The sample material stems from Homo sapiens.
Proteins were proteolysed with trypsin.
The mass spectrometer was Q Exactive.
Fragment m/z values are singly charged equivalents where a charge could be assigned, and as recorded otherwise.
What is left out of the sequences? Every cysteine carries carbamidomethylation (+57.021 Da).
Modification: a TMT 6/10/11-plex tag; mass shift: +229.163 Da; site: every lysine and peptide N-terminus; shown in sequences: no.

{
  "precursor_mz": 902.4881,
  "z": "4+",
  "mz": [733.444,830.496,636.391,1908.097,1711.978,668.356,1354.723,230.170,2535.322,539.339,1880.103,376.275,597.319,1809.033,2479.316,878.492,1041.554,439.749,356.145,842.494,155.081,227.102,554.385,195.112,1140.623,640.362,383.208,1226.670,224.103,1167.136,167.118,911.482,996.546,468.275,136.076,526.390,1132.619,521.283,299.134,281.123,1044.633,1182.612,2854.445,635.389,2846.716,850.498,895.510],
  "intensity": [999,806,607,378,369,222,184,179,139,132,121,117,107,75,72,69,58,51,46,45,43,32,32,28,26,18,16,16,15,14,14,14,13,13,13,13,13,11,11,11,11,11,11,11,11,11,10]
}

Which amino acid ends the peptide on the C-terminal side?
Lysine [K].

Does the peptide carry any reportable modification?
No modifications to list.

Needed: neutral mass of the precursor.
(m/z − 1.00728) × 4 = 3605.923 Da.

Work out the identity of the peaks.
733.444 y(4); 830.496 y(5); 636.391 y(3); 1908.097 b(13); 1711.978 b(11); 668.356 b(4); 1354.723 b(10); 230.170 tag ion; 539.339 y(2); 1880.103 a(13); 376.275 y(1); 597.319 b(3); 1809.033 b(12); 2479.316 b(18); 878.492 b(6); 1041.554 b(7); 439.749 b(6)(2+); 356.145 internal PEE; 155.081 internal GP; 227.102 internal PE; 554.385 internal KPV; 195.112 internal PP; 1140.623 b(8); 640.362 a(4); 383.208 b(5)(2+); 167.118 internal PP-28; 468.275 b(2); 136.076 immonium Y; 521.283 b(7)(2+); 299.134 internal GPGS; 850.498 a(6)

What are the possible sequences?
HTEAPLYVVDKPVPEESEGPGSPPPYK (0.99)

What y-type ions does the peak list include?
y1, y2, y3, y4 and y5.

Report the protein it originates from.
Inactive tyrosine-protein kinase 7 (PTK7, Q13308), residues 674 to 700.

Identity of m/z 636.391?
The ion observed at m/z 636.391 is y(3). It represents the last 3 residues (PYK), charge 1+.

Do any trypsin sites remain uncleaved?
None.